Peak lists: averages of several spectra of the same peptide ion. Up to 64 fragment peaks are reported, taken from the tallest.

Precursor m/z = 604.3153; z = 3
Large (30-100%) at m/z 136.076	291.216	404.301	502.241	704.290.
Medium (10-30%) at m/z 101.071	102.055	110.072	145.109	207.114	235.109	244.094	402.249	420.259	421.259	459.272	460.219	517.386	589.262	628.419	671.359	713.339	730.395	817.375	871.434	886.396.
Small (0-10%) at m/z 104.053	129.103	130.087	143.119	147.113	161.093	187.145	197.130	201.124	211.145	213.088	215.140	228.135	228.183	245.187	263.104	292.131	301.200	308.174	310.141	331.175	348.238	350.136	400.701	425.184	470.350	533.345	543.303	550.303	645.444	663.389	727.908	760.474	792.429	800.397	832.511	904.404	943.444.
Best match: (+144.10)-GEEEDISFDQILK(+144.10)
Est. probability: 0.99
Other possibilities: nothing close
Mods: an iTRAQ 4-plex tag on the N-terminus and an iTRAQ 4-plex tag on K13
Elemental formula: C74[13C]6H127N17[15N]2O28
Monoisotopic mass: 1809.9240 Da
Cleavages seen: 11 of 12
Stretches of unproven order: G1-E2
Fragment ions:
ion	m/z
y1+	291.216
y2+	404.301
y3+	517.386
y4+	645.444
y5+	760.474
b2+	331.175
b3+	460.219
b4+	589.262
b5+	704.290
b6+	817.375
b7+	904.404
y4-NH3+	628.419
b7-H2O+	886.396
int IS	201.124
int SF-CO	207.114
int SF	235.109
int DQ	244.094
int FD	263.104
int SFD	350.136
Imm-Q	101.071
Imm-E	102.055
intact tag	145.109

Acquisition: Organism(s): Plasmodium falciparum. Fragmentation was done with HCD.